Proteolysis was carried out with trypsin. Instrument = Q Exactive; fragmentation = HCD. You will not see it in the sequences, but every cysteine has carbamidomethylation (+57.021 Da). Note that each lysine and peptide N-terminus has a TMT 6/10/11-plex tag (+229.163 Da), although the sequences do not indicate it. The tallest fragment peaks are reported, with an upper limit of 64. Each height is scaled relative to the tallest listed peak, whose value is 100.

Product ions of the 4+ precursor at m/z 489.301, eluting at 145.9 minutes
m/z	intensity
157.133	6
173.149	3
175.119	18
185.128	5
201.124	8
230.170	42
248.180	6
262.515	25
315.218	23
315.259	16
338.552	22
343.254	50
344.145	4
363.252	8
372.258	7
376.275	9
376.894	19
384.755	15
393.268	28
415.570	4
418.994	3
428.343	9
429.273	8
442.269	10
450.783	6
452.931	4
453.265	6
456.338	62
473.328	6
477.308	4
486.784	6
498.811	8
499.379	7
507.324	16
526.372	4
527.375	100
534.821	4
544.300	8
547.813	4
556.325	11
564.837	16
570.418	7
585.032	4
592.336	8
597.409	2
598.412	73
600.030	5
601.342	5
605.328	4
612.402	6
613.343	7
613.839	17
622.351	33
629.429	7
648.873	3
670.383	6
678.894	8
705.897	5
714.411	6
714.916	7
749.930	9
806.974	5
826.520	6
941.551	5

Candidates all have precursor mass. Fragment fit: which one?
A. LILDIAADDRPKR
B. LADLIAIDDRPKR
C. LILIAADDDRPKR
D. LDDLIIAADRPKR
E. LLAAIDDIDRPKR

Choose E, LLAAIDDIDRPKR. For the b and y ions, the match counts are 9 for A, 10 for B, 9 for C, 7 for D and 21 for E.

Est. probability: 99%
Fragment ions: LA-28 internal at 157.133, y1 at 175.119, LA internal at 185.128, tag ion at 230.170, y4^3 at 262.515, y3^2 at 315.218, a1 at 315.259, y6^3 at 338.552, b1 at 343.254, IDD internal at 344.145, y7^3 at 376.894, y4-17^2 at 384.755, y4^2 at 393.268, a2 at 428.343, y5-17^2 at 442.269, y5^2 at 450.783, y9^3 at 452.931, b2 at 456.338, y6-17^2 at 498.811, a3 at 499.379, y6^2 at 507.324, b3 at 527.375, y7-17^2 at 556.325, y7^2 at 564.837, a4 at 570.418, b4 at 598.412, y3-17 at 612.402, y8-18^2 at 613.343, y8-17^2 at 613.839, y8^2 at 622.351, y3 at 629.429, y9-17^2 at 670.383, y9^2 at 678.894, y10-17^2 at 705.897, y10^2 at 714.411, y10^2 iso1 at 714.916, y11^2 at 749.930, b6 at 826.520, b7 at 941.551